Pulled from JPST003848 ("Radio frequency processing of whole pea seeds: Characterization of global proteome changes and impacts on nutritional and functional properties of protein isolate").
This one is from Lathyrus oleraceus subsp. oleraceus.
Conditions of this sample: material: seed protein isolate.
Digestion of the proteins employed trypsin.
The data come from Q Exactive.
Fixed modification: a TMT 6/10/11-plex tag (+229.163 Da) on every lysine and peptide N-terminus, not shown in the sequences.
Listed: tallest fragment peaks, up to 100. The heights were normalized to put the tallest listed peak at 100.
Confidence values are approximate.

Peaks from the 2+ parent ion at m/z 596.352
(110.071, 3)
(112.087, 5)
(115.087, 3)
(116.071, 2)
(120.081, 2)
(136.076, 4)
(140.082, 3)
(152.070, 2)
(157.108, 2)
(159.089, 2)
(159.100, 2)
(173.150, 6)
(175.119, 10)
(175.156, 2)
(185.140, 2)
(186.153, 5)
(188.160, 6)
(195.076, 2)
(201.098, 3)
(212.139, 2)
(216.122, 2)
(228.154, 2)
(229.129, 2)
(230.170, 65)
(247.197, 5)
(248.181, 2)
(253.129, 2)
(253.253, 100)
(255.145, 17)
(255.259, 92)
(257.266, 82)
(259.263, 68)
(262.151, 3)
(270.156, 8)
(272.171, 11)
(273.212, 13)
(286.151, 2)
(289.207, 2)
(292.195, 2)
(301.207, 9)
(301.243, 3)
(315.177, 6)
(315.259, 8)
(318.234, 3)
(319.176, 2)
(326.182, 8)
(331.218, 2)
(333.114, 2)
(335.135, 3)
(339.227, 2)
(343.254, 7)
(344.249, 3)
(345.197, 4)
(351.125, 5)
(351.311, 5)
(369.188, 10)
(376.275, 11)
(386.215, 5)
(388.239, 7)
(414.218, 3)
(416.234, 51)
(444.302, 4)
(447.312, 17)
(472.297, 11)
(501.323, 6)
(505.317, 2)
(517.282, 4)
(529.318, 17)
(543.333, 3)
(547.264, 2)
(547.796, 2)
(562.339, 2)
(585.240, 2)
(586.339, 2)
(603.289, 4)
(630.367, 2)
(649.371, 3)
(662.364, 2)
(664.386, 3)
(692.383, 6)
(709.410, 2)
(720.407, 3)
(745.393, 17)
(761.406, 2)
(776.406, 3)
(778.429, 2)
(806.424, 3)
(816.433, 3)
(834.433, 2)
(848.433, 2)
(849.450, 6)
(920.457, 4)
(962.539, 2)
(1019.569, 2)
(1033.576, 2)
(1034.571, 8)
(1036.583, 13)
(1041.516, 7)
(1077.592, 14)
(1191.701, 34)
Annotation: 376.275 (y1), 447.312 (y2), 562.339 (y3), 649.371 (y4), 720.407 (y5), 849.450 (y6), 343.254 (b1), 472.297 (b2), 543.333 (b3), 630.367 (b4), 745.393 (b5), 816.433 (b6), 315.259 (a1), 444.302 (a2), 1191.701 (prec), 230.170 (whole tag)
Candidates:
1. IEASDAK (fairly confident)
Molecular formula: C46[13C]8H92N10[15N]2O17; Theoretical neutral mass: 1190.6912 Da; Cleavages seen: 6 of 6; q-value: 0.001; Taxon: Pisum sativum; Order not fixed by the main ion series: none